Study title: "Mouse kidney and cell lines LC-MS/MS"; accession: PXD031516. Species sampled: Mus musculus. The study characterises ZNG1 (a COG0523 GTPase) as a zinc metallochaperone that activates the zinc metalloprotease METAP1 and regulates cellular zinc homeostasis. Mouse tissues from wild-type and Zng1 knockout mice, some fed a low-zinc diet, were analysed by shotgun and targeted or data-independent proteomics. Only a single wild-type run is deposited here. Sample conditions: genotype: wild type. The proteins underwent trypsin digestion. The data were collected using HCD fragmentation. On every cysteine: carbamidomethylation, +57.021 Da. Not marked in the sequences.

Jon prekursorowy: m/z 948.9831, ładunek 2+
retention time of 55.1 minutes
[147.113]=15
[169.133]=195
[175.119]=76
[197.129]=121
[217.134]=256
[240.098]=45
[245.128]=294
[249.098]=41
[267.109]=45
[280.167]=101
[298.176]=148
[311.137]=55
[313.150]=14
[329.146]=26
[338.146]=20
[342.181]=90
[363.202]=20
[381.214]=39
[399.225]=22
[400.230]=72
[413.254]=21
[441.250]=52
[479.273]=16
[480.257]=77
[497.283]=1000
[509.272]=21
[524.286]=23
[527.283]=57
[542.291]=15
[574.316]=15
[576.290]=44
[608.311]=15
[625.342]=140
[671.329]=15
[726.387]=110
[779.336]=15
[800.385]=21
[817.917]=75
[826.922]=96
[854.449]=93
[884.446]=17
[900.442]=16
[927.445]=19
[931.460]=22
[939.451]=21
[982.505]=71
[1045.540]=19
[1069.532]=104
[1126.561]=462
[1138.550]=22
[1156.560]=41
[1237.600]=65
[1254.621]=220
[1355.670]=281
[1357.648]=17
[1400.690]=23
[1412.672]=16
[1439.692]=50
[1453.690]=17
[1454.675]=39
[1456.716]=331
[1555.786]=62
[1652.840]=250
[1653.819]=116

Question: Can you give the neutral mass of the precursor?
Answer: 1895.952 Da, obtained as 2 × (m/z − 1.00728).

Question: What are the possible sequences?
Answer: PFPVTTQGSQQTQPPQR [0.99]

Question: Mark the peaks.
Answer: 497.283 (y4); 1126.561 (y10); 1456.716 (y13); 245.128 (b2); 1355.670 (y12); 217.134 (a2); 1652.840 (y15); 1254.621 (y11); 169.133 (int PV-CO); 298.176 (int PVT); 625.342 (y5); 197.129 (int PV); 726.387 (y6); 1069.532 (y9); 280.167 (int PVT-H2O); 826.922 (y15++); 854.449 (y7); 342.181 (b3); 480.257 (y4-NH3); 175.119 (y1); 817.917 (y15-H2O++); 400.230 (y3); 982.505 (y8); 1237.600 (y11-NH3); 1555.786 (y14); 527.283 (int PVTTQ); 441.250 (b4); 1439.692 (y13-NH3); 524.286 (b5-H2O); 1400.690 (b13); 399.225 (int PVTT); 413.254 (a4); 479.273 (y4-H2O); 608.311 (y5-NH3)

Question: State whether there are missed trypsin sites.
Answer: There are none.

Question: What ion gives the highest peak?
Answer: The signal at m/z 497.283 corresponds to y4, namely the last 4 residues (PPQR), charge 1+.

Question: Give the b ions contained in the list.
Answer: b2, b3, b4 and b13.